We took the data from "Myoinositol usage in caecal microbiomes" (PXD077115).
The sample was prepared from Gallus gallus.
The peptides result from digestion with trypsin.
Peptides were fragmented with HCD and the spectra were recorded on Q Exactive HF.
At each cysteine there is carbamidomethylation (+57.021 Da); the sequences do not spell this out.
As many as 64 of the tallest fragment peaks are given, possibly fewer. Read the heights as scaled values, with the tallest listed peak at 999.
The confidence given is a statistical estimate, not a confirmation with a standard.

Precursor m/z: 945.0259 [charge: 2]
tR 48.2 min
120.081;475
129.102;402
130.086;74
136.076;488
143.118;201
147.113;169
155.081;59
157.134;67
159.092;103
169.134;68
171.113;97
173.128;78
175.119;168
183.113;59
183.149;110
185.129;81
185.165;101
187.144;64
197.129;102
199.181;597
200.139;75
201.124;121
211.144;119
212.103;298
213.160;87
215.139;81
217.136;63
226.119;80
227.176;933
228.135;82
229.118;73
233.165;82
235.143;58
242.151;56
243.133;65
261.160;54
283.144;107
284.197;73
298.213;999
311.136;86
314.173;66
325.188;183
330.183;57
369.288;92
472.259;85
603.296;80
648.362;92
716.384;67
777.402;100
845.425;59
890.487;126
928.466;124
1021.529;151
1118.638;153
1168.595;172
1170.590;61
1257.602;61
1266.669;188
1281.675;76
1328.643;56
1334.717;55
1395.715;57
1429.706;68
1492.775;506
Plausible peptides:
* LIAVPNLFMLETVDSVK	99%
Mods: none
Error: -0.4 ppm
Matched intensity: 71%
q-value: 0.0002
Source protein: Pyridoxal phosphate homeostasis protein (PROSC, A0A8V0Z0W5)
Neutral mass: 1888.037 Da
Marked peaks: F immonium at 120.081, y1-H2O at 129.102, y1-NH3 at 130.086, int(AV-CO) at 143.118, y1 at 147.113, int(IA-CO) at 157.134, int(VP-CO) at 169.134, int(AV) at 171.113, int(TV-CO) at 173.128, int(TV-H2O) at 183.113, int(IA) at 185.129, int(VP) at 197.129, a2 at 199.181, int(NL-CO) at 200.139, int(TV) at 201.124, int(PN) at 212.103, int(LE-CO) at 215.139, b2 at 227.176, int(NL) at 228.135, int(LF-CO) at 233.165, int(LE) at 243.133, int(LF) at 261.160, int(IAV) at 284.197, b3 at 298.213, int(PNL) at 325.188, int(PNLF) at 472.259, int(PNLFM) at 603.296, y6 at 648.362, int(PNLFML) at 716.384, y7 at 777.402, y8 at 890.487, y9 at 1021.529, y10 at 1168.595, y11 at 1281.675, y12 at 1395.715, y13 at 1492.775